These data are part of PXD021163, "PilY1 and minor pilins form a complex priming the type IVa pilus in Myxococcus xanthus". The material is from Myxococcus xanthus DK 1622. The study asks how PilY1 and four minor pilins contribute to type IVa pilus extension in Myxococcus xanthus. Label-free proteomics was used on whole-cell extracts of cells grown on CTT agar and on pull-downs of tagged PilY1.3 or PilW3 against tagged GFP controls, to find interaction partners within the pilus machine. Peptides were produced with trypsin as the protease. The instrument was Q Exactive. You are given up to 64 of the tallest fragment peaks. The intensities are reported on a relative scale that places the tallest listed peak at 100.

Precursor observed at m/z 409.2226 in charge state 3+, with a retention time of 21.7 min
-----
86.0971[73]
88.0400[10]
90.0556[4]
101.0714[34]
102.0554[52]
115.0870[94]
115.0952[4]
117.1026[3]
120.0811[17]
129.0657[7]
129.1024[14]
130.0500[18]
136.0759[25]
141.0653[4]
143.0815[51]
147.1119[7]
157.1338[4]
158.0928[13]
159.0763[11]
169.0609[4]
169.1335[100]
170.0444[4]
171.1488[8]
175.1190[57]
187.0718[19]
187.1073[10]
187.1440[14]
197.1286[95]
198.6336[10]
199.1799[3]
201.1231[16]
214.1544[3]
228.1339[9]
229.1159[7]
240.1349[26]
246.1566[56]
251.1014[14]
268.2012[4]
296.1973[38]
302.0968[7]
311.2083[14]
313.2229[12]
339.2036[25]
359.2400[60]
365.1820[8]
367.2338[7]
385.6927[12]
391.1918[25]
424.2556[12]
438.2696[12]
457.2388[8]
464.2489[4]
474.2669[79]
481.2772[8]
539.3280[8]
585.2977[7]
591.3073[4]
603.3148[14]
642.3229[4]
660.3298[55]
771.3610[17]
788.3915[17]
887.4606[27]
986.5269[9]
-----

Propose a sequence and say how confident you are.
AAPVVQGEDLAR (0.99)

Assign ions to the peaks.
86.10 immonium L/I; 88.04 immonium D; 101.07 immonium Q; 102.06 immonium E; 115.09 a2; 143.08 b2; 158.09 y1-NH3; 159.08 int. GE-CO; 169.06 int. GE-H2O; 169.13 int. PV-CO; 175.12 y1; 187.07 int. GE; 197.13 int. PV; 228.13 int. VQ; 240.13 b3; 246.16 y2; 296.20 int. PVV; 302.10 int. GED; 311.21 a4; 339.20 b4; 359.24 y3; 367.23 int. APVV; 385.69 y7-H2O(2+); 424.26 int. PVVQ; 438.27 b5; 457.24 y4-NH3; 474.27 y4; 481.28 int. PVVQG; 585.30 y5-H2O; 603.31 y5; 642.32 y6-H2O; 660.33 y6; 771.36 y7-NH3; 788.39 y7; 887.46 y8; 986.53 y9

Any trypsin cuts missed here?
No, none.